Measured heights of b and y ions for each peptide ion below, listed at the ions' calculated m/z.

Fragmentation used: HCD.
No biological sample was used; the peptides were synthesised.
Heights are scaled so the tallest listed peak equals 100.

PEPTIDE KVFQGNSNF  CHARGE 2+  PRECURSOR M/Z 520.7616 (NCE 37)
166.086, 100 "y1"
228.171, 21 "b2"
280.129, 13 "y2"
367.161, 4 "y3"
375.239, 24 "b3"
381.201, 4 "b7++"
503.298, 18 "b4"
560.319, 18 "b5"
674.362, 28 "b6"
761.394, 17 "b7"
875.437, 23 "b8"

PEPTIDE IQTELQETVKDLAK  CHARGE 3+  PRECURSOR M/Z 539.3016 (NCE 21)
147.113, 1 "y1"
218.150, 1 "y2"
242.150, 25 "b2"
331.234, 2 "y3"
343.198, 2 "b3"
387.740, 1 "y7++"
446.261, 1 "y4"
452.261, 1 "y8++"
472.240, 1 "b4"
516.290, 2 "y9++"
572.832, 4 "y10++"
574.356, 1 "y5"
585.324, 1 "b5"
637.354, 7 "y11++"
643.335, 1 "b11++"
673.424, 1 "y6"
687.877, 100 "y12++"
699.877, 1 "b12++"
713.383, 1 "b6"
735.396, 1 "b13++"
751.907, 13 "y13++"
774.472, 1 "y7"
842.425, 1 "b7"
903.515, 1 "y8"
1031.573, 1 "y9"
1144.657, 1 "y10"

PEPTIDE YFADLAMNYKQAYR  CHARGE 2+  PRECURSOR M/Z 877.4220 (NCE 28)
175.119, 17 "y1"
311.139, 50 "b2"
338.182, 11 "y2"
382.176, 18 "b3"
409.219, 19 "y3"
497.203, 39 "b4"
537.278, 29 "y4"
572.782, 11 "y9++"
610.287, 14 "b5"
629.324, 43 "y10++"
665.373, 25 "y5"
681.324, 18 "b6"
686.838, 31 "y11++"
722.356, 84 "y12++"
795.890, 32 "y13++"
812.365, 4 "b7"
828.436, 30 "y6"
942.479, 57 "y7"
1073.520, 74 "y8"
1089.471, 4 "b9"
1144.557, 100 "y9"
1257.641, 28 "y10"
1345.625, 6 "b11"
1372.668, 28 "y11"
1416.662, 5 "b12"
1443.705, 37 "y12"
1579.725, 3 "b13"

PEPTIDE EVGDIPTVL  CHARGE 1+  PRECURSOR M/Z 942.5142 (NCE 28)
132.102, 1 "y1"
229.118, 2 "b2"
231.170, 8 "y2"
286.140, 2 "b3"
332.218, 2 "y3"
401.167, 16 "b4"
429.271, 100 "y4"
514.251, 14 "b5"
542.355, 4 "y5"
611.304, 1 "b6"
712.351, 3 "b7"
714.403, 1 "y7"
811.420, 7 "b8"

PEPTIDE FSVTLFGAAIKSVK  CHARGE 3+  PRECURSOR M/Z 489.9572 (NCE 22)
147.113, 2 "y1"
235.108, 29 "b2"
323.218, 1 "y6++"
333.213, 1 "y3"
334.176, 1 "b3"
358.737, 2 "y7++"
387.248, 4 "y8++"
435.224, 3 "b4"
460.782, 20 "y9++"
517.324, 21 "y10++"
548.308, 1 "b5"
567.848, 70 "y11++"
574.392, 2 "y5"
617.382, 100 "y12++"
645.429, 3 "y6"
660.898, 72 "y13++"
716.466, 1 "y7"
773.488, 10 "y8"
920.556, 8 "y9"
1033.641, 1 "y10"

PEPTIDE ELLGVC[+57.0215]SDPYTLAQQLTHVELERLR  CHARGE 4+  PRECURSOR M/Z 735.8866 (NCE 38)
175.119, 21 "y1"
243.134, 38 "b2"
413.239, 5 "b4"
444.304, 5 "y3"
526.304, 10 "y8++"
576.828, 18 "y9++"
633.370, 9 "y10++"
697.399, 14 "y11++"
761.428, 19 "y12++"
796.947, 53 "y13++"
810.413, 6 "y20+++"
815.473, 13 "y6"
853.489, 35 "y14++"
874.398, 7 "b8"
904.013, 45 "y15++"
985.545, 20 "y16++"
1034.071, 100 "y17++"
1091.584, 14 "y18++"

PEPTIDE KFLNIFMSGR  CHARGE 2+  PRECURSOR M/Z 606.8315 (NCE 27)
175.119, 10 "y1"
276.171, 21 "b2"
319.172, 11 "y3"
389.255, 18 "b3"
450.213, 20 "y4"
503.298, 4 "b4"
597.281, 88 "y5"
616.382, 17 "b5"
710.365, 32 "y6"
763.450, 7 "b6"
824.408, 65 "y7"
894.491, 4 "b7"
937.492, 100 "y8"

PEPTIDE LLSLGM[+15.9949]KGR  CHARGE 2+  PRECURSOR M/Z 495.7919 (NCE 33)
175.119, 14 "y1"
227.175, 36 "b2"
232.140, 6 "y2"
282.650, 5 "y5++"
314.207, 19 "b3"
339.192, 11 "y6++"
360.235, 6 "y3"
382.708, 65 "y7++"
439.250, 38 "y8++"
507.271, 4 "y4"
564.292, 43 "y5"
677.376, 19 "y6"
764.408, 100 "y7"
877.492, 13 "y8"

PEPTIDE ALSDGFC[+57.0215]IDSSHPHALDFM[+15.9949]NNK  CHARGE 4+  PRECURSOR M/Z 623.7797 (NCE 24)
131.081, 1 "y2++"
147.113, 5 "y1"
185.128, 39 "b2"
272.160, 8 "b3"
387.187, 2 "b4"
505.233, 2 "y13+++"
543.576, 2 "y14+++"
581.270, 3 "y15+++"
601.785, 13 "y10++"
634.614, 10 "y16+++"
669.302, 3 "y5"
670.314, 4 "y11++"
683.637, 6 "y17+++"
702.644, 20 "y18+++"
713.830, 3 "y12++"
740.986, 17 "y19+++"
757.346, 12 "y13++"
769.997, 100 "y20+++"
807.691, 3 "y21+++"
814.860, 33 "y14++"
871.402, 28 "y15++"
951.417, 31 "y16++"
1024.951, 2 "y17++"

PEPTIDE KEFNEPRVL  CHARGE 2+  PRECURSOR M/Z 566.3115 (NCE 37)
132.102, 8 "y1"
258.145, 8 "b2"
387.271, 2 "y3"
405.213, 5 "b3"
451.230, 4 "b7++"
484.324, 100 "y4"
613.367, 10 "y5"
648.299, 3 "b5"
727.410, 35 "y6"
874.478, 99 "y7"
1003.521, 81 "y8"

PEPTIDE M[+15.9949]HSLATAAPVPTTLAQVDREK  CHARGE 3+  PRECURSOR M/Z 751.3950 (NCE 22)
147.113, 8 "y1"
276.155, 5 "y2"
285.102, 82 "b2"
364.673, 4 "b7++"
372.134, 28 "b3"
400.192, 7 "b8++"
432.257, 10 "y3"
448.718, 13 "b9++"
485.218, 27 "b4"
498.253, 5 "b10++"
547.283, 5 "y4"
556.255, 32 "b5"
629.344, 47 "y11++"
646.352, 5 "y5"
657.302, 9 "b6"
704.369, 5 "b14++"
727.404, 37 "y13++"
728.340, 13 "b7"
762.923, 29 "y14++"
774.410, 7 "y6"
798.441, 31 "y15++"
799.377, 29 "b8"
845.448, 8 "y7"
848.965, 68 "y16++"
884.484, 81 "y17++"
910.964, 4 "b18++"
941.026, 44 "y18++"
984.542, 100 "y19++"
995.498, 22 "b10"
1053.536, 6 "b20++"
1257.680, 20 "y11"
1453.801, 6 "y13"

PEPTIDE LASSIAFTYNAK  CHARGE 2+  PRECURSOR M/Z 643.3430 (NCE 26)
147.113, 4 "y1"
185.128, 32 "b2"
218.150, 2 "y2"
272.160, 10 "b3"
332.193, 6 "y3"
359.193, 14 "b4"
464.250, 2 "y8++"
472.277, 6 "b5"
495.256, 8 "y4"
543.314, 2 "b6"
551.282, 1 "y10++"
586.801, 1 "y11++"
596.304, 19 "y5"
690.382, 1 "b7"
743.372, 46 "y6"
814.409, 100 "y7"
927.493, 30 "y8"
1014.525, 19 "y9"
1101.557, 44 "y10"
1172.595, 10 "y11"

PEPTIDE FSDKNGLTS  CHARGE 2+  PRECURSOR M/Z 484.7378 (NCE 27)
106.050, 100 "y1"
207.098, 74 "y2"
235.108, 36 "b2"
381.693, 7 "b7++"
432.217, 25 "b8++"
478.230, 7 "b4"
592.273, 6 "b5"
619.341, 13 "y6"
649.294, 22 "b6"
734.368, 72 "y7"
762.378, 90 "b7"
821.400, 71 "y8"